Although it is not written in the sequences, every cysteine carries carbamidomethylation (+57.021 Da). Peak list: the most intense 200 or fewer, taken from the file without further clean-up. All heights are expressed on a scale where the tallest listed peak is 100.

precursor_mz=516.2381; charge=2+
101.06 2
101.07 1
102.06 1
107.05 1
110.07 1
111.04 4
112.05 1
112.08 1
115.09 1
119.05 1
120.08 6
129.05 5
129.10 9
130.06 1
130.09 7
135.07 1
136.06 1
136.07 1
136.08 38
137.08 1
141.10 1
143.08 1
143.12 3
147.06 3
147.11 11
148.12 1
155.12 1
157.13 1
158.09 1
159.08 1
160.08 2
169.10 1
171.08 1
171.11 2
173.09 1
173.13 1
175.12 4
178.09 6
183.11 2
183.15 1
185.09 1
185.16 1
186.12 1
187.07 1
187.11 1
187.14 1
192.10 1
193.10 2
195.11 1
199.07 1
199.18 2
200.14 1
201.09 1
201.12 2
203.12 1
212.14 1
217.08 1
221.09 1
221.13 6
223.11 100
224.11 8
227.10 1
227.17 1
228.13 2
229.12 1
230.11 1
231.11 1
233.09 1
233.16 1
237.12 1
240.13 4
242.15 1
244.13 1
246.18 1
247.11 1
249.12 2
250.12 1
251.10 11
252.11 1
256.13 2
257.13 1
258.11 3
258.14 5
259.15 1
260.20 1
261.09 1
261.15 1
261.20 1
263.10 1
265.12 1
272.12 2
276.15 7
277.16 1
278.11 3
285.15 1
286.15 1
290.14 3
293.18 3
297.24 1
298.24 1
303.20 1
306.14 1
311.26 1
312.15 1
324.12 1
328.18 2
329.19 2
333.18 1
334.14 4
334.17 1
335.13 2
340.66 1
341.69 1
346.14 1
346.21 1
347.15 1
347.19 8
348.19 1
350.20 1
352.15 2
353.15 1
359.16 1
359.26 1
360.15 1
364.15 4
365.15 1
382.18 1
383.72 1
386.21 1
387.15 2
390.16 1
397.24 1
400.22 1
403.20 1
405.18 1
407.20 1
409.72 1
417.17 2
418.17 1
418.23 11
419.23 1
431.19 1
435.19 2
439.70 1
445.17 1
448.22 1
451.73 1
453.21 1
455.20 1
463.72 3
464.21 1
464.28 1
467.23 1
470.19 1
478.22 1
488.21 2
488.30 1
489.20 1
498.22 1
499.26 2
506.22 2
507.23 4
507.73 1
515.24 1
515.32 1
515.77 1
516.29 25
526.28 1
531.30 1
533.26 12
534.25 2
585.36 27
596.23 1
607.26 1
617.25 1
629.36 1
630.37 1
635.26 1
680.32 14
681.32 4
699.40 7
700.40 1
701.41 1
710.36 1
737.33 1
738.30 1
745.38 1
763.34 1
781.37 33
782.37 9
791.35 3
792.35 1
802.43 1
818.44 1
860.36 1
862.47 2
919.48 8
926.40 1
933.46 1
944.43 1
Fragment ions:
147.11  y(1)
276.15  y(2)
347.19  y(3)
418.23  y(4)
533.26  y(5)
680.32  y(6)
340.66  y(6)++
781.37  y(7)
944.43  y(8)
251.10  b(2)
352.15  b(3)
129.10  y(1)-H2O
130.09  y(1)-NH3
258.14  y(2)-H2O
400.22  y(4)-H2O
382.18  y(7)-H2O++
463.72  y(8)-H2O++
233.09  b(2)-H2O
334.14  b(3)-H2O
596.23  b(5)-H2O
223.11  a(2)
507.23  p-H2O++
115.09  int(AA-CO)
143.08  int(AA)
159.08  int(DA-CO)
173.09  int(AE-CO)
187.07  int(DA)
201.09  int(AE)
221.13  int(TF-CO)
231.11  int(TF-H2O)
237.12  int(YT-CO)
247.11  int(YT-H2O)
249.12  int(TF)
258.11  int(DAA)
263.10  int(FD)
265.12  int(YT)
272.12  int(AAE)
346.14  int(TFD-H2O)
364.15  int(TFD)
387.15  int(DAAE)
405.18  int(FDAA)
435.19  int(TFDA)
102.06  E immonium
120.08  F immonium
136.08  Y immonium
137.08  Y immonium M+1
148.12  y(1) M+1
224.11  a(2) M+1
252.11  b(2) M+1
259.15  y(2)-H2O M+1
277.16  y(2) M+1
348.19  y(3) M+1
365.15  int(TFD) M+1
419.23  y(4) M+1
464.21  y(8)-H2O++ M+1
507.73  p-H2O++ M+1
681.32  y(6) M+1
782.37  y(7) M+1
Proposed sequence: SYTFDAAEK
Certainty: confident, 99%
Modifications: none
Error: +0.9 ppm
Stretches of unproven order: none

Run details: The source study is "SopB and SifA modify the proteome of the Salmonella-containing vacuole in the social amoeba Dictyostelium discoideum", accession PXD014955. Species listed for the study: Dictyostelium discoideum and Salmonella enterica subsp. enterica serovar Typhimurium str. 14028S. Sample conditions: fraction: gel slice 7. Enzymatic digestion was performed using trypsin. Precursors were fragmented using HCD; instrument: Q Exactive.